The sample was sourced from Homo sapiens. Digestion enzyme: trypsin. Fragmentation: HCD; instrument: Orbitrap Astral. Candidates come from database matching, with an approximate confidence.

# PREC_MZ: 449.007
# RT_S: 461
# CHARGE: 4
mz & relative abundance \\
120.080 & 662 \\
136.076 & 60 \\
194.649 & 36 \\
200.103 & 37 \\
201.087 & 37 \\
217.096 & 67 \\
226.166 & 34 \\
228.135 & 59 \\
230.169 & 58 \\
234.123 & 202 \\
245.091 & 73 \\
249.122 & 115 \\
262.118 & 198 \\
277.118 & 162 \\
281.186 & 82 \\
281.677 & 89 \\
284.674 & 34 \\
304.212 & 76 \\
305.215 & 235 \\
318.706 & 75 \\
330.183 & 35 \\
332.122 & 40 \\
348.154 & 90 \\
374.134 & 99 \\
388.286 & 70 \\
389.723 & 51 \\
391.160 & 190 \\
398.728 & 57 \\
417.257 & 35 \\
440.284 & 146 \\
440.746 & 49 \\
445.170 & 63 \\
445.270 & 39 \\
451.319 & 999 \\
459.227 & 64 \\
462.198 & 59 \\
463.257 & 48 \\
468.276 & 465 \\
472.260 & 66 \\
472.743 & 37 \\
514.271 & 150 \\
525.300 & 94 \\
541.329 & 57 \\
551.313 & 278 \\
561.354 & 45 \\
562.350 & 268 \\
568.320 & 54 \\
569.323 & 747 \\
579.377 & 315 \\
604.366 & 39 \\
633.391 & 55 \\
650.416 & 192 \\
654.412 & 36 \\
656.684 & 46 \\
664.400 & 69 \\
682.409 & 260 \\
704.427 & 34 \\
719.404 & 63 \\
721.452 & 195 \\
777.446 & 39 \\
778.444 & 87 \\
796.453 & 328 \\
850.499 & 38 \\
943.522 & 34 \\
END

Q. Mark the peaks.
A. 451.319 y1 +K(tmtpro) | 226.166 y1^2+ | 579.377 y2 +Q | 650.416 y3 +A | 721.452 y4 +A | 850.499 y5 +E | 468.276 b1 +(tmtpro)-Y | 569.323 b2 +T | 682.409 b3 +L | 796.453 b4 +N | 943.522 b5 +F | 562.350 y2-17 | 281.677 y2-17^2+ | 633.391 y3-17 | 704.427 y4-17 | 551.313 b2-18 | 664.400 b3-18 | 778.444 b4-18 | 440.284 a1 | 541.329 a2 | 654.412 a3 | 200.103 internal AQ | 201.087 internal EA | 228.135 internal LN | 234.123 internal NF-28 | 249.122 internal FE-28 | 262.118 internal NF | 277.118 internal FE | 348.154 internal FEA | 391.160 internal NFE | 462.198 internal NFEA | 120.080 imm. F | 136.076 imm. Y | 305.215 intact tag

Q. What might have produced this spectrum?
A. (tmtpro)-YTLNFEAAQK(tmtpro) (confident, 99%)

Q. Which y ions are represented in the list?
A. y1, y2, y3, y4 and y5.

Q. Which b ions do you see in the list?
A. b1, b2, b3, b4 and b5.

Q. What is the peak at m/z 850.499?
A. Peak m/z 850.499 -> y5: the last 5 residues (EAAQK), charge 1+.